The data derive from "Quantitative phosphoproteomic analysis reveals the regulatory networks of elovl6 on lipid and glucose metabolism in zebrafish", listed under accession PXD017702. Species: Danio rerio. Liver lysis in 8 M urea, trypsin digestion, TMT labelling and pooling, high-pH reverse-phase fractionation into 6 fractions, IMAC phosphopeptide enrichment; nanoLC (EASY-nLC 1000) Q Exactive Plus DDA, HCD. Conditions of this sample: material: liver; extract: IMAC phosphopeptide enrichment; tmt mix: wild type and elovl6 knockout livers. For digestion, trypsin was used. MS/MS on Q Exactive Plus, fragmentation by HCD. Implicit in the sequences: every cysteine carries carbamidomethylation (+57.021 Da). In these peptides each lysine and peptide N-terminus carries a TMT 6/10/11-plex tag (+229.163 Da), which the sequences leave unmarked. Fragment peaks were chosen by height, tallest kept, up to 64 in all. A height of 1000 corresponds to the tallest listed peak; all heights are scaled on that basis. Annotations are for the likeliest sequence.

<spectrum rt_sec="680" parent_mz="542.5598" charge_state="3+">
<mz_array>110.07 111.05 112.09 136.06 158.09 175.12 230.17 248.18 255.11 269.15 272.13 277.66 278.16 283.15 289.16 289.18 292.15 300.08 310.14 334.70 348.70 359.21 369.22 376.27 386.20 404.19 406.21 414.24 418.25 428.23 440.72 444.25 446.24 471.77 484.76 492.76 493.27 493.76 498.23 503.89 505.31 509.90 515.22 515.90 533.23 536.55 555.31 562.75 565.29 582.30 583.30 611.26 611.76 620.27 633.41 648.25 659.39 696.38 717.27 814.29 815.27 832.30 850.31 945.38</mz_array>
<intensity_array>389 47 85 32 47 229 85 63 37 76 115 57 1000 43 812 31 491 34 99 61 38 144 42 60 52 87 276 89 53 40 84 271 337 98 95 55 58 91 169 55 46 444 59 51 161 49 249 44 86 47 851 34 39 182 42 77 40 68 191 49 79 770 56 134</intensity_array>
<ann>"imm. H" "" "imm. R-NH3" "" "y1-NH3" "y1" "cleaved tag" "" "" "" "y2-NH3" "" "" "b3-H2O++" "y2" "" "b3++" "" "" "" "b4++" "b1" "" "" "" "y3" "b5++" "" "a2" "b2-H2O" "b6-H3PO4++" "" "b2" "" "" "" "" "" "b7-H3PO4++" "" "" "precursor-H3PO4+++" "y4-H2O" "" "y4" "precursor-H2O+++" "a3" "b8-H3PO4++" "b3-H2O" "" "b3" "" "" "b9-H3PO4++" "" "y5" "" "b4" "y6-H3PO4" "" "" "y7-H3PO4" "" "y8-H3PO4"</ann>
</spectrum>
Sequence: ESHIDS(ph)DEDNR (firm, 99%)
PTMs: phosphorylation on S6 | Chemical formula: C58[13C]4H98N18[15N]O30P | Calculated mass: 1624.6569 Da | Precursor error: +0.4 ppm | Matched intensity: 70% | Bond coverage: 10 of 10 | Precursor neutral mass: 1624.658 Da